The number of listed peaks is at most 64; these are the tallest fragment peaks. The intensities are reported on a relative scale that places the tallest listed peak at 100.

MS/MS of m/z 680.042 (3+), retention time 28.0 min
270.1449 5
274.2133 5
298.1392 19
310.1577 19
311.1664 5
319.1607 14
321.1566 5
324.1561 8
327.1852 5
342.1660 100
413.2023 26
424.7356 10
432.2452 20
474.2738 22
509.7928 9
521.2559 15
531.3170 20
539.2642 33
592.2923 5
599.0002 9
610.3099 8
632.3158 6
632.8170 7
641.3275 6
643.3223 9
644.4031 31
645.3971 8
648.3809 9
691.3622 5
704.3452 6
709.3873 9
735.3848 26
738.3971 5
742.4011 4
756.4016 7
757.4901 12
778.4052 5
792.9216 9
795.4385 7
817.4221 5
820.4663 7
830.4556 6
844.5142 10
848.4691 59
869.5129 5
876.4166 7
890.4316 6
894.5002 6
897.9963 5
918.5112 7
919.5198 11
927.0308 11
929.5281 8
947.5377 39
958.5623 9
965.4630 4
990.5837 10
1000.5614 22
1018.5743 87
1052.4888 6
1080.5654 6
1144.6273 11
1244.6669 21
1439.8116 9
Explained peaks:
* 319.16 = y3
* 432.25 = y4
* 531.32 = y5
* 632.32 = b13-H2O^2
* 632.82 = b13-NH3^2
* 641.33 = b13^2
* 644.40 = y6
* 757.49 = y7
* 778.41 = b8-NH3
* 795.44 = b8
* 844.51 = y8
* 869.51 = y17^2
* 894.50 = b9
* 918.51 = y18-NH3^2
* 927.03 = y18^2
* 958.56 = y9
* 1080.57 = b11
* 1144.63 = y11
* 1439.81 = y14
Putative IDs: {"ANN(+0.98)GLKPVVGENSLLVLDGK": "90%", "AN(+0.98)NGLKPVVGENSLLVLDGK": "5%"}
Mods: deamidation on N3; Elemental formula: C89H152N24O30; Calculated monoisotopic mass: 2037.1106 Da; Bond coverage: 12 of 19; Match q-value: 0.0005; From protein: Cytochrome P450 hydroxylase (taH, Q9X7G9); Organism: Myxococcus xanthus; Residues whose order the peaks leave open: A1-N2, G4-K6, P7-V8, G10-E11, D18-K20

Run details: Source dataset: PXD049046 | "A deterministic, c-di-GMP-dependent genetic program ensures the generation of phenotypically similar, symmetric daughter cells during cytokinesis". Taxon: Myxococcus xanthus. Cells with biotin 100 µM and cephalexin 35 µg/ml for 4 h; RIPA lysis, streptavidin bead enrichment, on-bead trypsin digest, C18 desalting; nanoLC C18 40 min gradient, Orbitrap Exploris 480, data-dependent acquisition. Conditions of this sample: material: cells; treatment: biotin 100 µM and cephalexin 35 µg/ml; time: 4 h; medium: 1% CTT liquid medium; extract: streptavidin enrichment of biotinylated proteins, on-bead tryptic digest. Enzyme: trypsin. Tandem mass spectra were obtained on Orbitrap Exploris 480 by means of HCD fragmentation.